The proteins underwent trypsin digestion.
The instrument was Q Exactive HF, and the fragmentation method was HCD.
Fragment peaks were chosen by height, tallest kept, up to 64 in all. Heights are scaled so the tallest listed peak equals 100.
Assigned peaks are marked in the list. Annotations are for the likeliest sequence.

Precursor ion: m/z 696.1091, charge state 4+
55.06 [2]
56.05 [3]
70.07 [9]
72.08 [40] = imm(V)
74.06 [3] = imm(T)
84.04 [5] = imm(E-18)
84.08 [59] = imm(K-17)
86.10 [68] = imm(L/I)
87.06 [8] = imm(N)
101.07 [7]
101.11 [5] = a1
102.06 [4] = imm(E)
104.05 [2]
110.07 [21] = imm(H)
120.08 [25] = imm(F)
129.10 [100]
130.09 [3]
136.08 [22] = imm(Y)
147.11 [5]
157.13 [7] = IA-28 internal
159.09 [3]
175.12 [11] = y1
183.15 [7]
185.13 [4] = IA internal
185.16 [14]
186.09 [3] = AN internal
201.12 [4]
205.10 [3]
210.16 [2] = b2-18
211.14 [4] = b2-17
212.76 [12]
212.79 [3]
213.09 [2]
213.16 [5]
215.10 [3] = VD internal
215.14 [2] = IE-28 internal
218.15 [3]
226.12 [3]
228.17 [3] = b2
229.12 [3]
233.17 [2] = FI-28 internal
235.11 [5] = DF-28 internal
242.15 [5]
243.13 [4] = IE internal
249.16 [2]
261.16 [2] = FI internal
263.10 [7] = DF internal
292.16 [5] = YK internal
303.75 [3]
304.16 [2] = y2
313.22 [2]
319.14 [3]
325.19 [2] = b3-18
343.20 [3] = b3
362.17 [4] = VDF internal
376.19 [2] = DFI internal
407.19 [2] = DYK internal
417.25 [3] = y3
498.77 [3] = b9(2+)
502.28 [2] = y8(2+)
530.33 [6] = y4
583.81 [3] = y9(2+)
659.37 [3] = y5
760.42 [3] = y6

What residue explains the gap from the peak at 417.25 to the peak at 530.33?
A gap of 113.08 fits leucine or isoleucine (L/I), residue mass 113.08.

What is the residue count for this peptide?
23 residues.

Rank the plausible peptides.
KVDFIAANHIEYVDYKDTELLER (prob. 99%)

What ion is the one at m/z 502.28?
The peak at m/z 502.28 comes from y8(2+), that is, the last 8 residues (KDTELLER), charge 2+.

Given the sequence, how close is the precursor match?
Since the calculated m/z is 696.1078, the error works out to +1.9 ppm.

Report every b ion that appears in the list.
b2, b3 and b9.

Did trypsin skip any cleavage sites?
No cut occurred after K1 and K16, so the count is 2.